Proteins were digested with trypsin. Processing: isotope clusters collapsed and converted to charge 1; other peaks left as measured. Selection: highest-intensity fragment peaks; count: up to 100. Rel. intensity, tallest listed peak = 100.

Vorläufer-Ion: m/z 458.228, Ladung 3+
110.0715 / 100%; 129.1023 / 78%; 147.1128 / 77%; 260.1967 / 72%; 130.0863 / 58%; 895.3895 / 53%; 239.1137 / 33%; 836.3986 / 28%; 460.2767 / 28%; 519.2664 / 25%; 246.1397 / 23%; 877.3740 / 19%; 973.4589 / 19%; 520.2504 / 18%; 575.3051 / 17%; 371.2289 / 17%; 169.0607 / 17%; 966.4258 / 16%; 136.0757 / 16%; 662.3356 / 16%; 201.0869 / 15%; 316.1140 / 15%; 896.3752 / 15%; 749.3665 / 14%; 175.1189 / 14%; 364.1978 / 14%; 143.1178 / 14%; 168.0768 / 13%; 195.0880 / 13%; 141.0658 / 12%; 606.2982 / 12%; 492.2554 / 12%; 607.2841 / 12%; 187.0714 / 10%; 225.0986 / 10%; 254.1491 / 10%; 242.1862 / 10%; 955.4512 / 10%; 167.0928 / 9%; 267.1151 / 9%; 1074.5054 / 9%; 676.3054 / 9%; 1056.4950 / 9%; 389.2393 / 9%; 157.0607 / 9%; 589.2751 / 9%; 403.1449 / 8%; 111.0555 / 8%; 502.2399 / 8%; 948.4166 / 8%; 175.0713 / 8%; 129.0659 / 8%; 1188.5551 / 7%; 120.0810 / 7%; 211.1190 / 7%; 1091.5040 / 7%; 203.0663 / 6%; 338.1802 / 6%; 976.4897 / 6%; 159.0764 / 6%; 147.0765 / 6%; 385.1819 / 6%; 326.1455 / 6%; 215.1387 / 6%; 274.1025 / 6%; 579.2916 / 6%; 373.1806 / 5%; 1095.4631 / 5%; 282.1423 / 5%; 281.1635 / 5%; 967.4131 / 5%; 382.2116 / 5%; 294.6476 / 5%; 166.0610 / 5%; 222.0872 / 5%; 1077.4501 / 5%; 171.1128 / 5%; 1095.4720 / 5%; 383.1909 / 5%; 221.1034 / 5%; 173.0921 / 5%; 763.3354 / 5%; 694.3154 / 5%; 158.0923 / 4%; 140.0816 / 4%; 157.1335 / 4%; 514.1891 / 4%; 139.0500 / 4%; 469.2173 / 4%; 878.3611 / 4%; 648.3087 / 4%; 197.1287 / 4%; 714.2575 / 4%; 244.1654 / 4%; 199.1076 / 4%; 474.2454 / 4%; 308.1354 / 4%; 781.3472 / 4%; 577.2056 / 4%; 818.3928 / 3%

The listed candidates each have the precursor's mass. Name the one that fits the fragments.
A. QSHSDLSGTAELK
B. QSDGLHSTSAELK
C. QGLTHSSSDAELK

C = QGLTHSSSDAELK.

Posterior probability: 0.99
Labelled peaks:
mz,ion
110.07,Imm-H
129.10,y1-H2O
130.09,y1-NH3
143.12,internal GL-CO
147.08,internal SS-CO
147.11,y1
157.06,internal SS-H2O
158.09,a2
159.08,internal DA-CO
168.08,b2-H2O
169.06,b2-NH3
171.11,internal GL
173.09,internal AE-CO
175.07,internal SS
187.07,internal DA
197.13,internal LT-H2O
201.09,internal AE
203.07,internal SD
211.12,internal TH-CO
215.14,internal LT
221.10,internal TH-H2O
225.10,internal HS
239.11,internal TH
242.19,y2-H2O
260.20,y2
274.10,internal SDA
281.16,b3-H2O
282.14,b3-NH3
308.14,internal THS-H2O
316.11,internal DAE
326.15,internal THS
371.23,y3-H2O
382.21,b4-H2O
383.19,b4-NH3
389.24,y3
403.14,internal SDAE
460.28,y4
519.27,b5-H2O
520.25,b5-NH3
575.31,y5
606.30,b6-H2O
607.28,b6-NH3
662.34,y6
694.32,b7-NH3
749.37,y7
781.35,b8-NH3
818.39,y8-H2O
836.40,y8
895.39,b9-H2O
896.38,b9-NH3
955.45,y9-H2O
966.43,b10-H2O
967.41,b10-NH3
973.46,y9
1056.50,y10-H2O
1074.51,y10
1095.47,b11-H2O